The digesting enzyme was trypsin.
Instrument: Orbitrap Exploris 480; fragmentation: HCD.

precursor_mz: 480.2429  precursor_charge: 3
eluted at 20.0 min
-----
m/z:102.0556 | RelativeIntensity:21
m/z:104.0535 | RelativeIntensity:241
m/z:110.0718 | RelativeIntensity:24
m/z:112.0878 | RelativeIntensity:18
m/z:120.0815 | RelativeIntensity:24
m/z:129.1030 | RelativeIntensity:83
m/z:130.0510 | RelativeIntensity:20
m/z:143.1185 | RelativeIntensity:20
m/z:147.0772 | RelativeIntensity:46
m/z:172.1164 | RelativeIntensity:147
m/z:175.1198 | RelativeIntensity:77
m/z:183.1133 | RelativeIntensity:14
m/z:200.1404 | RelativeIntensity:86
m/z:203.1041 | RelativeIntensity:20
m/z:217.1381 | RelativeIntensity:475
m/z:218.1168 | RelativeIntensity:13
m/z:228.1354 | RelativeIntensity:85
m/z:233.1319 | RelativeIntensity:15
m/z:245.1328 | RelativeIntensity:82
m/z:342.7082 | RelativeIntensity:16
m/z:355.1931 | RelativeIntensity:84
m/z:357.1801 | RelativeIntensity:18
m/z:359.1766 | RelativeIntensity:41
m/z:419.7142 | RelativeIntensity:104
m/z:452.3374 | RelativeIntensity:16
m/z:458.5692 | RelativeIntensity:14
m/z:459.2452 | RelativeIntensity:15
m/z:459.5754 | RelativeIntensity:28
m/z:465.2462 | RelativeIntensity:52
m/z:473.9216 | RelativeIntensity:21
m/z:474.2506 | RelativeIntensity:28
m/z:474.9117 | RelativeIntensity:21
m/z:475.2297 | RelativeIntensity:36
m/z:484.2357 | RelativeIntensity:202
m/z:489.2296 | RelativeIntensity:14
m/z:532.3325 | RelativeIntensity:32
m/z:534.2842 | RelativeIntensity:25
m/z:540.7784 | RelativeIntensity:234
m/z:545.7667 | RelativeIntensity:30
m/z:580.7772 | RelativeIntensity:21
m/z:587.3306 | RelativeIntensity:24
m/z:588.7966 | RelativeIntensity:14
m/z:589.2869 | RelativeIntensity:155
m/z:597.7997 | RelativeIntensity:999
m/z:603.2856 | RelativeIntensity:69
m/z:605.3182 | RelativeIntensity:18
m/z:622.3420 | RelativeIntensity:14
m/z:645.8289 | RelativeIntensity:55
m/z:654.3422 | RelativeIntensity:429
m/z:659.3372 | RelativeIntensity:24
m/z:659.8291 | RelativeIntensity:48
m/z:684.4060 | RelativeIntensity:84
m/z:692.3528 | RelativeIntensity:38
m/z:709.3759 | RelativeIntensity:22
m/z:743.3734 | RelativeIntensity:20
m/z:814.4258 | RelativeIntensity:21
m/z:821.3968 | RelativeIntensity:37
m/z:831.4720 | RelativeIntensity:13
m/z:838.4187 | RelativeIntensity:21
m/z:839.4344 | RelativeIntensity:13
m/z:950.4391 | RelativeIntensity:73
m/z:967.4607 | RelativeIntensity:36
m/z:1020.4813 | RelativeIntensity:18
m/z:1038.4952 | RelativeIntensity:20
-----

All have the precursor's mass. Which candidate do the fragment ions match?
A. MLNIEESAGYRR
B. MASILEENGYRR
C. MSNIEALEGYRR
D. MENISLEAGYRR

Answer: A, MLNIEESAGYRR.

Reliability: confident
Fragment annotation: 175.1198 -> y1 | 622.3420 -> y5 | 709.3759 -> y6 | 355.1931 -> y6++ | 838.4187 -> y7 | 419.7142 -> y7++ | 967.4607 -> y8 | 484.2357 -> y8++ | 540.7784 -> y9++ | 597.7997 -> y10++ | 654.3422 -> y11++ | 245.1328 -> b2 | 359.1766 -> b3 | 534.2842 -> y4-NH3 | 605.3182 -> y5-NH3 | 692.3528 -> y6-NH3 | 821.3968 -> y7-NH3 | 950.4391 -> y8-NH3 | 475.2297 -> y8-H2O++ | 588.7966 -> y10-H2O++ | 589.2869 -> y10-NH3++ | 645.8289 -> y11-NH3++ | 217.1381 -> a2 | 200.1404 -> internal-LN-CO | 228.1354 -> internal-LN | 357.1801 -> internal-NIE | 102.0556 -> imm E | 104.0535 -> imm M | 112.0878 -> imm R-NH3